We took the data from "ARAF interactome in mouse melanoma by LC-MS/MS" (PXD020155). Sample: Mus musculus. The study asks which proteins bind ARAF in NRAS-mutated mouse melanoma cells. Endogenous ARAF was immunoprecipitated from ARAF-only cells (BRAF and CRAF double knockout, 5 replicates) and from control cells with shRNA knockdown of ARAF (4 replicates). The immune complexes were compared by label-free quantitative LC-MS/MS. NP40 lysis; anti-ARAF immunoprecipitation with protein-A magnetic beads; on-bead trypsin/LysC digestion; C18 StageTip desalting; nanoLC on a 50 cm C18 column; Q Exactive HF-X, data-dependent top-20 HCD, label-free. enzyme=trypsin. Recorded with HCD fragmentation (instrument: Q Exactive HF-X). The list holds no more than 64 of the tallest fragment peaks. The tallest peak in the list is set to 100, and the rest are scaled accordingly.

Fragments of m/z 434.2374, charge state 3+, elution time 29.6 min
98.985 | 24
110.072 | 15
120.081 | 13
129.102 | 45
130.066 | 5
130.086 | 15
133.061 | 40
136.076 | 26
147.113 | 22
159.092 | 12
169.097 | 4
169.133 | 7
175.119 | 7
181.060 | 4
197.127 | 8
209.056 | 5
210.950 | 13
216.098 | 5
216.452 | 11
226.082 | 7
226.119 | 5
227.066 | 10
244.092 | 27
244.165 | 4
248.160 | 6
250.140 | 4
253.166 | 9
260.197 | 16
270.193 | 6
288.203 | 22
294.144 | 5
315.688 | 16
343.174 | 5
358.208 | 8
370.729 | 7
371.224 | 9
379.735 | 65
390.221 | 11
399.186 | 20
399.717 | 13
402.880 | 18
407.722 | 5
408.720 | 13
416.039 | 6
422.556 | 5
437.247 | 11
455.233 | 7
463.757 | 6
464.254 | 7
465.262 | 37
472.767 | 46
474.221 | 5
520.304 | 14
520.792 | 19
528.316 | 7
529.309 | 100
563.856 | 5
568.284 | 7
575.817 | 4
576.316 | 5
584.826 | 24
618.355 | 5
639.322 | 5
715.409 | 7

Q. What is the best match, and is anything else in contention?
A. DQLADARRDLK
Posterior probability: 0.99

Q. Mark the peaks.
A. 529.31 -> y9²⁺, 379.74 -> y6²⁺, 472.77 -> y8²⁺, 129.10 -> y1-H2O, 244.09 -> b2, 584.83 -> y10-NH3²⁺, 147.11 -> y1, 520.79 -> y9-NH3²⁺, 260.20 -> y2, 130.09 -> y1-NH3, 520.30 -> y9-H2O²⁺, 437.25 -> y7²⁺, 227.07 -> b2-NH3, 371.22 -> y6-NH3²⁺, 464.25 -> y8-NH3²⁺, 455.23 -> b8-NH3²⁺, 370.73 -> y6-H2O²⁺, 226.08 -> b2-H2O, 463.76 -> y8-H2O²⁺, 216.10 -> a2, 343.17 -> int(DAR)